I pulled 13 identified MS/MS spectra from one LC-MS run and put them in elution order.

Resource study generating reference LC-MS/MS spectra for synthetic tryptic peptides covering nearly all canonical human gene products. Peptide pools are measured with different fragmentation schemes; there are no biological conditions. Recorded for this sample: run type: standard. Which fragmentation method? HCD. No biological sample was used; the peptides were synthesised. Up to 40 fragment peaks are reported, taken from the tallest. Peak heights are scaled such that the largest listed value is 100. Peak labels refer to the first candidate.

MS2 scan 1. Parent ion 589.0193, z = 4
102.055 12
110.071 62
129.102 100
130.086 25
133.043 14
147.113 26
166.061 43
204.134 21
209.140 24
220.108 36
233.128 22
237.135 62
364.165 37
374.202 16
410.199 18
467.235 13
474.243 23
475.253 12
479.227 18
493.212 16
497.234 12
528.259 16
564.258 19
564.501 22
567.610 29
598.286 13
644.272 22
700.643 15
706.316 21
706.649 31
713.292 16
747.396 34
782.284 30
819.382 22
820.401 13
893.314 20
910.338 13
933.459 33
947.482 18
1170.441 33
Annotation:
- y1, 147.113
- y2, 204.134
- y3, 364.165
- y4, 493.212
- y6, 782.284
- y7, 910.338
- y9, 1170.441
- y17^3, 706.316
- b2, 237.135
- b9^2, 528.259
- y1-H2O, 129.102
- y1-NH3, 130.086
- y7-NH3, 893.314
- a2, 209.140
- immonium E, 102.055
- immonium H, 110.071
- immonium C(cam), 133.043
- y17^3+i, 706.649
Leading candidate: VHHRTHTGEKPYQC(cam)EEC(cam)GK, 0.99
PTMs: carbamidomethylation on C14 and carbamidomethylation on C17; Molecular formula: C97H149N33O32S2; Monoisotopic mass: 2352.0488 Da; Mass error: -0.3 ppm

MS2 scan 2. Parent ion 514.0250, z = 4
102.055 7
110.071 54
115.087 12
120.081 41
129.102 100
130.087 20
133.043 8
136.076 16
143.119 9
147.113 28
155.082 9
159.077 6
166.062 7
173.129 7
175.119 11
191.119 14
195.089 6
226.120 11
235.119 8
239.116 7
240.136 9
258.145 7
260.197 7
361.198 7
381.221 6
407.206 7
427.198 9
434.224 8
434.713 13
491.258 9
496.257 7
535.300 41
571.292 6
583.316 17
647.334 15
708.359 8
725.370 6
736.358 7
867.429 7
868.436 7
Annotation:
- y1, 147.113
- y3, 381.221
- y3^2, 191.119
- y5, 535.300
- b11^2, 583.316
- b12^2, 647.334
- y1-H2O, 129.102
- y1-NH3, 130.087
- a2, 143.119
- internal PRPPC(cam)Q, 736.358
- immonium H, 110.071
- immonium C(cam), 133.043
Leading candidate: GLKTSAPRPPC(cam)QPQPGPHK, 0.90
PTMs: carbamidomethylation on C11; Molecular formula: C89H145N29O25S; Monoisotopic mass: 2052.0687 Da; Mass error: +1.1 ppm

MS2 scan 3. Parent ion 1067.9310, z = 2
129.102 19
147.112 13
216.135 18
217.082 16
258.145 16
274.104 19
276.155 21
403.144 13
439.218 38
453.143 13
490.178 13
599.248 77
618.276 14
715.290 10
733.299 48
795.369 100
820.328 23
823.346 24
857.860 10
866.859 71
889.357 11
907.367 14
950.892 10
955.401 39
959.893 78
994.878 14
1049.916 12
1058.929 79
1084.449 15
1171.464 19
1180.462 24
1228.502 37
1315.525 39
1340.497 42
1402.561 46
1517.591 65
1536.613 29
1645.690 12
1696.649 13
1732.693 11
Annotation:
- y1, 147.112
- y2, 276.155
- y3, 439.218
- y4, 599.248
- y6, 795.369
- y7, 955.401
- y8, 1084.449
- y9, 1171.464
- y10, 1228.502
- y11, 1315.525
- y12, 1402.561
- y13, 1517.591
- y14, 1645.690
- y14^2, 823.346
- y15, 1732.693
- y15^2, 866.859
- y17^2, 959.893
- b2, 217.082
- b3, 274.104
- b4, 403.144
- b5, 490.178
- b6, 618.276
- b7, 733.299
- b8, 820.328
- b9, 907.367
- b12, 1180.462
- b13, 1340.497
- b15, 1536.613
- b16, 1696.649
- b18^2, 994.878
- y1-H2O, 129.102
- y2-H2O, 258.145
- y15-H2O^2, 857.860
- y17-H2O^2, 950.892
- b7-H2O, 715.290
- b9-H2O, 889.357
- precursor-H2O^2, 1058.929
- internal SK, 216.135
- internal C(cam)YE, 453.143
Leading candidate: SEGESKDSSGSEC(cam)PVC(cam)YEK, 0.99
PTMs: carbamidomethylation on C13 and carbamidomethylation on C16; Molecular formula: C84H131N23O38S2; Monoisotopic mass: 2133.8467 Da; Mass error: +0.4 ppm

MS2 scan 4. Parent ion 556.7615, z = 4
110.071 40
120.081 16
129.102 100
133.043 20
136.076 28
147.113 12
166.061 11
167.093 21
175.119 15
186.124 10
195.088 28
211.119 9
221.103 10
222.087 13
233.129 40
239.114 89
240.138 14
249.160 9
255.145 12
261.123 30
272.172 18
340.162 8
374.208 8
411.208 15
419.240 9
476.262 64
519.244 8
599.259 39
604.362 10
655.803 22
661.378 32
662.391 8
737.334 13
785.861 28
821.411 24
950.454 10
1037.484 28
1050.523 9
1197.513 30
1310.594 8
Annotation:
- y1, 175.119
- y2, 272.172
- y3, 419.240
- y4, 476.262
- y5, 604.362
- y6, 661.378
- y7, 821.411
- y7^2, 411.208
- y8, 950.454
- y9, 1037.484
- y9^2, 519.244
- y10, 1197.513
- y10^2, 599.259
- y11, 1310.594
- y11^2, 655.803
- y12^2, 737.334
- y13^2, 785.861
- b2, 239.114
- b3, 340.162
- y2-NH3, 255.145
- b2-H2O, 221.103
- a2, 211.119
- internal GK, 186.124
- internal PY-CO, 233.129
- internal PY, 261.123
- internal PYI, 374.208
- immonium H, 110.071
- immonium F, 120.081
- immonium C(cam), 133.043
- immonium Y, 136.076
Leading candidate: THTGEKPYIC(cam)SEC(cam)GKGFPR, 0.99
PTMs: carbamidomethylation on C10 and carbamidomethylation on C13; Molecular formula: C95H146N28O30S2; Monoisotopic mass: 2223.0201 Da; Mass error: -1.4 ppm

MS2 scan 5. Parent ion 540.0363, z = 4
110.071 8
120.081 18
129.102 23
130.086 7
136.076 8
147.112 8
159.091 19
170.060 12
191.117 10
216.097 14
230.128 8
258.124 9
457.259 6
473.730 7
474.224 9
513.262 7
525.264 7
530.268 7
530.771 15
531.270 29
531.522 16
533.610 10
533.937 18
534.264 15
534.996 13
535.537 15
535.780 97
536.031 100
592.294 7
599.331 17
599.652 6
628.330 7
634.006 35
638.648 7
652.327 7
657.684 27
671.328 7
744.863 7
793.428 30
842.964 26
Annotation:
- y1, 147.112
- y12^3, 457.259
- y14^2, 793.428
- y15^2, 842.964
- y17^3, 634.006
- y18^3, 657.684
- b2, 258.124
- y1-H2O, 129.102
- y1-NH3, 130.086
- a2, 230.128
- precursor-H2O^4, 535.537
- precursor-NH3^4, 535.780
- internal SQ, 216.097
- internal RPVC(cam), 513.262
- immonium W, 159.091
- precursor-NH3^4+i, 536.031
Leading candidate: WASQVSENRPVC(cam)KAVIQGK, 0.90
PTMs: carbamidomethylation on C12; Molecular formula: C93H153N29O28S; Monoisotopic mass: 2156.1161 Da; Mass error: +0.0 ppm

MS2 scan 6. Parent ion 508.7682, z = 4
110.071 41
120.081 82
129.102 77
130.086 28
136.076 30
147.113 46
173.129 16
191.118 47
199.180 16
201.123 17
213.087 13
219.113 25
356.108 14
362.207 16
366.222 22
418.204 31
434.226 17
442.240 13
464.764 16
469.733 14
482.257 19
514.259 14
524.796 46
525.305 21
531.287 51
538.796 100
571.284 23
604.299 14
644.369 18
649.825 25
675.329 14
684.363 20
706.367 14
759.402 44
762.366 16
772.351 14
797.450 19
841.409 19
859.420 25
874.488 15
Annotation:
- y1, 147.113
- y5, 604.299
- y6, 675.329
- y7, 762.366
- y8, 859.420
- b9^2, 482.257
- b10^2, 538.796
- y1-H2O, 129.102
- y1-NH3, 130.086
- y8-H2O, 841.409
- y9-H2O^2, 469.733
- b14-NH3^2, 706.367
- immonium H, 110.071
Leading candidate: TTAEHLRGPLPPSADDNLK, 0.90
PTMs: none; Molecular formula: C87H142N26O30; Monoisotopic mass: 2031.0385 Da; Mass error: +2.5 ppm

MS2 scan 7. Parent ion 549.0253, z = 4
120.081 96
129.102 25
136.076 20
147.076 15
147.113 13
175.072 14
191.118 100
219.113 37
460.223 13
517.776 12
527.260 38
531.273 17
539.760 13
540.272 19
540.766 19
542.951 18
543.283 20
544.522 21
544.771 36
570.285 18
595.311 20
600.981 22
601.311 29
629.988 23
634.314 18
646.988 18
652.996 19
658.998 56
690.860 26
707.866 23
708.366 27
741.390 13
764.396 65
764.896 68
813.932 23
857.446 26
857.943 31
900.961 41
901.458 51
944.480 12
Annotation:
- y1, 147.113
- y9^2, 570.285
- y10^2, 634.314
- y11^2, 690.860
- y12^2, 764.396
- y13^2, 813.932
- y13^3, 542.951
- y14^2, 857.446
- y15^2, 900.961
- y15^3, 600.981
- y16^2, 944.480
- y16^3, 629.988
- y17^3, 658.998
- b2, 219.113
- y1-H2O, 129.102
- a2, 191.118
- precursor-H2O^4, 544.522
- precursor-NH3^4, 544.771
- internal SS-CO, 147.076
- internal SS, 175.072
- immonium F, 120.081
- y13^3+i, 543.283
- y15^3+i, 601.311
- y12^2+i, 764.896
- y14^2+i, 857.943
- y15^2+i, 901.458
Leading candidate: AFSSSSVFLQHQRFHTGEK, 0.99
PTMs: none; Molecular formula: C98H145N29O29; Monoisotopic mass: 2192.0763 Da; Mass error: -1.9 ppm

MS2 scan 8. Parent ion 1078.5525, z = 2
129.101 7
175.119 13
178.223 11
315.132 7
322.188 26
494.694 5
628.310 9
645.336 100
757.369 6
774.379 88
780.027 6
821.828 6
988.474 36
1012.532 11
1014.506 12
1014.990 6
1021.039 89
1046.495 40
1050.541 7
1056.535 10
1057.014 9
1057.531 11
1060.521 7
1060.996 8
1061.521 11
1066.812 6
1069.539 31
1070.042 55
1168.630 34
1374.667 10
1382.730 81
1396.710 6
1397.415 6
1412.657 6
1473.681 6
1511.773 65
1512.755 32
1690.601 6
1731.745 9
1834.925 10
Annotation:
- y1, 175.119
- y2, 322.188
- y5, 645.336
- y6, 774.379
- y8, 988.474
- y12, 1374.667
- y18^2, 1021.039
- b3, 315.132
- b11, 1168.630
- b13, 1382.730
- b14, 1511.773
- b17, 1834.925
- y5-NH3, 628.310
- y18-NH3^2, 1012.532
- precursor-H2O^2, 1069.539
- precursor-NH3^2, 1070.042
Leading candidate: DQAIVRVAVTDVDEPPEFR, 0.90
PTMs: none; Molecular formula: C94H150N26O32; Monoisotopic mass: 2155.0909 Da; Mass error: -0.2 ppm

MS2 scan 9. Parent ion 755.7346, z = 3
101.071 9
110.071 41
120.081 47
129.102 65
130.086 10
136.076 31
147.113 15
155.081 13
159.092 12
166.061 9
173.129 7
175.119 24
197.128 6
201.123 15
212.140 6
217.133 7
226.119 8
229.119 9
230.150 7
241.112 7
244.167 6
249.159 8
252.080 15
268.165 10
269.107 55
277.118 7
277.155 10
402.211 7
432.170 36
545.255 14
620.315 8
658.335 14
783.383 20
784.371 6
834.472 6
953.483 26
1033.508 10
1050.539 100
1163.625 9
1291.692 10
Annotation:
- y1, 175.119
- y5, 620.315
- y6, 783.383
- y8, 953.483
- y9, 1050.539
- y10, 1163.625
- y11, 1291.692
- b2, 269.107
- b3, 432.170
- b4, 545.255
- b5, 658.335
- y3-NH3, 402.211
- y9-NH3, 1033.508
- a2, 241.112
- internal PG, 155.081
- internal LS-CO, 173.129
- internal LS, 201.123
- internal TK-H2O, 212.140
- internal TK, 230.150
- internal YL-CO, 249.159
- internal IPG, 268.165
- internal YL, 277.155
- immonium Q, 101.071
- immonium H, 110.071
- immonium F, 120.081
- immonium Y, 136.076
Leading candidate: MHYLLSTKQIPGIYNSPFR, 0.99
PTMs: none; Molecular formula: C105H161N27O27S; Monoisotopic mass: 2264.1776 Da; Mass error: +1.9 ppm

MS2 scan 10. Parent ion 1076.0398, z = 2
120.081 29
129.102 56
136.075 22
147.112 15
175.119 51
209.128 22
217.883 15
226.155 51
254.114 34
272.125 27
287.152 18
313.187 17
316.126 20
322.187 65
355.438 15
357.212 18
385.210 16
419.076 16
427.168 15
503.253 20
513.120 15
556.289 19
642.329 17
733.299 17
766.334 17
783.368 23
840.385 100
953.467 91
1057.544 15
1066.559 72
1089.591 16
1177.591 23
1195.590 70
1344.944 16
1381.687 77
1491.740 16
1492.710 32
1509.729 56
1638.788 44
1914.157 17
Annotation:
- y1, 175.119
- y2, 322.187
- y7, 783.368
- y8, 840.385
- y9, 953.467
- y10, 1066.559
- y11, 1195.590
- y12, 1381.687
- y13, 1509.729
- y14, 1638.788
- b2, 226.155
- b3, 313.187
- y7-NH3, 766.334
- y11-H2O, 1177.591
- y13-H2O, 1491.740
- y13-NH3, 1492.710
- b2-NH3, 209.128
- internal PSS-H2O, 254.114
- internal PSS, 272.125
- internal PSSL, 385.210
- immonium F, 120.081
Leading candidate: KPSSLEQWEILGTSSGEFR, 0.99
PTMs: none; Molecular formula: C95H147N25O32; Monoisotopic mass: 2150.0644 Da; Mass error: +0.3 ppm

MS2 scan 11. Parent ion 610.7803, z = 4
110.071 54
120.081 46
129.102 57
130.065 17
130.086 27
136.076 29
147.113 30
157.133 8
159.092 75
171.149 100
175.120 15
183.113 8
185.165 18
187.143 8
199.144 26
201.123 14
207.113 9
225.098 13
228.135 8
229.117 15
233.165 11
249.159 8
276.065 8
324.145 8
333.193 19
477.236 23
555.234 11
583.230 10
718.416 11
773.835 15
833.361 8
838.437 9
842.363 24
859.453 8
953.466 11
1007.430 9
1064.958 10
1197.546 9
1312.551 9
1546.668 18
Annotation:
- y1, 147.113
- y2, 333.193
- y5, 838.437
- y6, 953.466
- y6^2, 477.236
- y9, 1312.551
- y11, 1546.668
- y11^2, 773.835
- y12^2, 842.363
- y15^2, 1007.430
- b2, 199.144
- y1-H2O, 129.102
- y1-NH3, 130.086
- y12-H2O^2, 833.361
- a2, 171.149
- internal ID-CO, 201.123
- internal HS, 225.098
- internal ID, 229.117
- internal WH, 324.145
- immonium H, 110.071
- immonium F, 120.081
- immonium Y, 136.076
- immonium W, 159.092
Leading candidate: VVIDGSWHSFDEDDRYWWK, 0.99
PTMs: none; Molecular formula: C114H150N28O33; Monoisotopic mass: 2439.0920 Da; Mass error: +0.0 ppm

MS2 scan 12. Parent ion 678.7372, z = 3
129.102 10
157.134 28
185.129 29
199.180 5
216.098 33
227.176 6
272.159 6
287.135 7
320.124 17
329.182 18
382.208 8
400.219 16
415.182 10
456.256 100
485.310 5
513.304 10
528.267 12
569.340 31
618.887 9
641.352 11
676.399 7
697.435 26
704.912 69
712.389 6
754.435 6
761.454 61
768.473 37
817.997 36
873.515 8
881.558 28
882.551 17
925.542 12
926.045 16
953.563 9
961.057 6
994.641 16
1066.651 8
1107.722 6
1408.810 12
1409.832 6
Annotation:
- y4, 456.256
- y5, 569.340
- y6, 697.435
- y7, 768.473
- y8, 881.558
- y9, 994.641
- y10, 1107.722
- y11^2, 618.887
- y12^2, 676.399
- y13, 1408.810
- y13^2, 704.912
- y14^2, 761.454
- y15^2, 817.997
- y17^2, 925.542
- y18^2, 961.057
- b2, 185.129
- b3, 272.159
- b4, 400.219
- b5, 513.304
- y16-NH3^2, 873.515
- b4-H2O, 382.208
- a2, 157.134
- a5, 485.310
- internal LL-CO, 199.180
- internal SQ, 216.098
- internal LL, 227.176
- internal ASQ, 287.135
- internal SQL, 329.182
- internal LGDE, 415.182
- y17^2+i, 926.045
Leading candidate: LASQLLGDELLLAKLPPSR, 0.99
PTMs: none; Molecular formula: C92H160N24O27; Monoisotopic mass: 2033.1885 Da; Mass error: +0.6 ppm

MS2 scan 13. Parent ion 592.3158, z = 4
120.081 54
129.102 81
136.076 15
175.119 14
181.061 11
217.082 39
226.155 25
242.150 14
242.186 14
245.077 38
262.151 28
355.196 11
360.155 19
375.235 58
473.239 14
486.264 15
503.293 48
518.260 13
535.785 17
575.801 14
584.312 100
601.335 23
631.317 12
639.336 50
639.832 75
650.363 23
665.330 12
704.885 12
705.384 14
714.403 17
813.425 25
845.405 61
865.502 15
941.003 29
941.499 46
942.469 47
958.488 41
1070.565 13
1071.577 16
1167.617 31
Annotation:
- y1, 175.119
- y2, 262.151
- y3, 375.235
- y4, 503.293
- y5, 650.363
- y6, 813.425
- y7, 942.469
- y8, 1070.565
- y8^2, 535.785
- y9, 1167.617
- y9^2, 584.312
- y11^2, 704.885
- y15^2, 941.003
- b2, 245.077
- b7, 845.405
- b8, 958.488
- b9, 1071.577
- y9-NH3^2, 575.801
- y10-H2O^2, 639.336
- a2, 217.082
- internal KP, 226.155
- internal LQ, 242.150
- internal LK, 242.186
- internal PKE, 355.196
- internal PFD, 360.155
- internal PFDI, 473.239
- internal PKEY, 518.260
- internal PKEYF, 665.330
- immonium F, 120.081
- immonium Y, 136.076
- y10-H2O^2+i, 639.832
- y11^2+i, 705.384
- y15^2+i, 941.499
Leading candidate: DELKPFDILQPKEYFQLSR, 0.99
PTMs: none; Molecular formula: C110H168N26O32; Monoisotopic mass: 2365.2318 Da; Mass error: +1.0 ppm